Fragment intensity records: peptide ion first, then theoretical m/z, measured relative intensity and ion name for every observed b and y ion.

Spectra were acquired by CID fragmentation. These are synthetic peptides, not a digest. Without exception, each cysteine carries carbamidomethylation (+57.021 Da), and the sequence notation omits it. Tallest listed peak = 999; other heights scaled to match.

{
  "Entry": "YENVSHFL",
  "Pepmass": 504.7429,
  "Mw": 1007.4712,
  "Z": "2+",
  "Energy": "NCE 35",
  "mz_values": [252.134, 279.170, 293.113, 301.668, 358.690, 365.661, 407.156, 416.229, 423.211, 439.196, 593.257, 602.330, 716.373, 730.315, 845.415, 877.384],
  "intensity_values": [1, 87, 448, 1, 9, 19, 163, 89, 5, 105, 19, 157, 999, 104, 64, 52],
  "annotation": ["y4++", "y2", "b2", "y5++", "y6++", "b6++", "b3", "y3", "y7++", "b7++", "b5", "y5", "y6", "b6", "y7", "b7"]
}

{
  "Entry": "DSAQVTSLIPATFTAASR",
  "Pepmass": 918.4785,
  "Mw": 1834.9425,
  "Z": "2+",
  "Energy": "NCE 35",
  "mz_values": [262.151, 274.103, 333.188, 402.162, 404.225, 461.243, 501.230, 505.273, 574.327, 602.278, 652.341, 668.367, 689.310, 717.901, 753.389, 802.394, 817.449, 824.426, 915.478, 921.479, 1012.531, 1034.563, 1083.568, 1147.647, 1184.616, 1234.679, 1331.684, 1335.727, 1432.732, 1434.795, 1503.769, 1562.854, 1574.806, 1661.838],
  "intensity_values": [5, 2, 10, 25, 19, 5, 96, 40, 8, 67, 86, 10, 68, 6, 61, 460, 12, 39, 1, 52, 14, 999, 28, 224, 26, 195, 10, 325, 10, 54, 16, 1, 27, 10],
  "annotation": ["y2", "b3", "y3", "b4", "y4", "y9++", "b5", "y5", "y11++", "b6", "y6", "y13++", "b7", "y14++", "y7", "b8", "y16++", "y8", "b9", "y9", "b10", "y10", "b11", "y11", "b12", "y12", "b13", "y13", "b14", "y14", "b15", "y15", "b16", "b17"]
}

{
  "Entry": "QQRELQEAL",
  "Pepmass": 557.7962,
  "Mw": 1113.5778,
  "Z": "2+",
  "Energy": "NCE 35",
  "mz_values": [203.139, 257.124, 328.180, 332.182, 392.209, 413.226, 429.738, 456.730, 460.240, 492.249, 493.767, 542.268, 573.324, 655.352, 702.367, 783.411, 858.468, 912.453, 983.490, 986.527],
  "intensity_values": [55, 18, 11, 51, 26, 19, 5, 270, 58, 999, 19, 19, 14, 73, 12, 107, 43, 46, 14, 3],
  "annotation": ["y2", "b2", "b5++", "y3", "b6++", "b3", "y7++", "b7++", "y4", "b8++", "y8++", "b4", "y5", "b5", "y6", "b6", "y7", "b7", "b8", "y8"]
}

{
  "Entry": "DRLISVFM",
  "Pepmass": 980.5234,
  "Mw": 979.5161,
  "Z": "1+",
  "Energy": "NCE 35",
  "mz_values": [272.135, 297.127, 385.219, 396.195, 483.227, 498.303, 585.336, 596.311, 684.404, 709.395, 831.472, 865.496],
  "intensity_values": [1, 7, 11, 3, 4, 16, 23, 2, 53, 2, 151, 999],
  "annotation": ["b2", "y2", "b3", "y3", "y4", "b4", "b5", "y5", "b6", "y6", "b7", "y7"]
}

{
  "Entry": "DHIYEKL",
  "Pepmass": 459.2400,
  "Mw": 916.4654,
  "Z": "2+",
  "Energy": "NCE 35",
  "mz_values": [132.102, 253.093, 260.197, 265.124, 333.197, 366.177, 389.239, 393.693, 401.727, 529.241, 552.303, 658.283, 665.387, 786.378, 802.446],
  "intensity_values": [43, 346, 235, 14, 4, 394, 124, 636, 944, 156, 939, 649, 999, 372, 15],
  "annotation": ["y1", "b2", "y2", "b4++", "y5++", "b3", "y3", "b6++", "y6++", "b4", "y4", "b5", "y5", "b6", "y6"]
}

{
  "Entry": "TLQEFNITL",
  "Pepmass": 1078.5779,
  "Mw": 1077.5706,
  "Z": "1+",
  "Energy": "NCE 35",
  "mz_values": [343.198, 460.277, 472.240, 607.345, 619.309, 733.352, 736.388, 846.436, 864.446, 947.483, 977.530],
  "intensity_values": [7, 3, 20, 31, 57, 115, 21, 999, 77, 309, 1],
  "annotation": ["b3", "y4", "b4", "y5", "b5", "b6", "y6", "b7", "y7", "b8", "y8"]
}

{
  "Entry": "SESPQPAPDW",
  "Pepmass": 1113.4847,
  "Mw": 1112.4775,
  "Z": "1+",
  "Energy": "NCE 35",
  "mz_values": [320.124, 401.167, 417.177, 488.214, 529.225, 585.267, 626.278, 697.315, 713.325, 794.368, 810.378, 897.410, 909.395, 1026.453],
  "intensity_values": [13, 2, 320, 17, 34, 999, 17, 589, 22, 17, 802, 428, 193, 1],
  "annotation": ["y2", "b4", "y3", "y4", "b5", "y5", "b6", "b7", "y6", "b8", "y7", "y8", "b9", "y9"]
}

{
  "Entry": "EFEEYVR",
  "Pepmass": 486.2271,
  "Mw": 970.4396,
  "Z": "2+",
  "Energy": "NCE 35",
  "mz_values": [175.119, 274.187, 277.118, 348.172, 406.161, 421.706, 437.251, 535.203, 566.293, 695.336, 698.267, 797.335, 842.404],
  "intensity_values": [184, 986, 40, 140, 14, 3, 999, 11, 470, 185, 7, 10, 3],
  "annotation": ["y1", "y2", "b2", "y5++", "b3", "y6++", "y3", "b4", "y4", "y5", "b5", "b6", "y6"]
}

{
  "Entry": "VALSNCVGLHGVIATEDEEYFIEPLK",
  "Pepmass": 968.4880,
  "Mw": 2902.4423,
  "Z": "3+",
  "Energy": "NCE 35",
  "mz_values": [284.197, 300.192, 357.250, 371.229, 455.258, 485.272, 486.292, 526.271, 554.782, 584.300, 599.376, 604.316, 641.814, 660.858, 696.377, 706.335, 744.371, 746.445, 746.901, 756.859, 792.377, 801.392, 811.422, 848.919, 868.935, 898.454, 909.508, 914.476, 926.964, 933.457, 995.494, 997.978, 1038.551, 1051.535, 1052.036, 1079.510, 1080.547, 1108.557, 1130.081, 1153.044, 1167.593, 1207.625, 1209.586, 1210.096, 1267.118, 1274.107, 1282.620, 1320.709, 1367.176, 1379.176, 1391.746, 1402.694, 1411.663, 1492.794, 1512.710, 1583.748, 1621.837, 1696.832, 1736.864, 1852.922, 1865.906],
  "intensity_values": [4, 12, 181, 34, 23, 22, 342, 24, 70, 28, 134, 143, 93, 115, 108, 131, 102, 309, 309, 68, 64, 82, 155, 137, 154, 60, 293, 243, 172, 235, 96, 126, 179, 105, 105, 343, 159, 113, 72, 250, 77, 135, 999, 999, 79, 718, 199, 180, 64, 101, 56, 44, 168, 48, 165, 122, 18, 49, 9, 4, 4],
  "annotation": ["b3", "y5++", "y3", "b4", "y7++", "b5", "y4", "b10++", "b11++", "y9++", "y5", "b12++", "y10++", "b13++", "b14++", "y11++", "b7", "y6", "b15++", "y12++", "y13++", "b8", "b16++", "y14++", "b17++", "y15++", "y7", "b9", "y16++", "b18++", "y17++", "b19++", "y8", "b10", "y18++", "b20++", "y19++", "b11", "y20++", "b21++", "y9", "b12", "b22++", "y21++", "y22++", "b23++", "y10", "b13", "y24++", "b25++", "b14", "y25++", "y11", "b15", "y12", "y13", "b16", "y14", "b17", "y16", "b18"]
}

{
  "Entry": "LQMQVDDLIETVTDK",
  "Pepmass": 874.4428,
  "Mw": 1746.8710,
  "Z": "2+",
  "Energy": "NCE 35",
  "mz_values": [262.140, 363.187, 373.190, 403.219, 462.256, 501.249, 517.274, 563.304, 600.317, 624.322, 688.351, 692.346, 753.871, 805.430, 830.371, 918.514, 943.455, 1033.541, 1056.539, 1148.568, 1185.582, 1247.637, 1286.630, 1375.695, 1385.698, 1486.746, 1506.736, 1601.773],
  "intensity_values": [33, 172, 133, 40, 152, 155, 28, 227, 241, 55, 97, 591, 524, 371, 828, 108, 217, 188, 321, 999, 95, 549, 133, 434, 78, 79, 740, 80],
  "annotation": ["y2", "y3", "b3", "y7++", "y4", "b4", "y9++", "y5", "b5", "y11++", "y12++", "y6", "y13++", "y7", "b7", "y8", "b8", "y9", "b9", "y10", "b10", "y11", "b11", "y12", "b12", "b13", "y13", "b14"]
}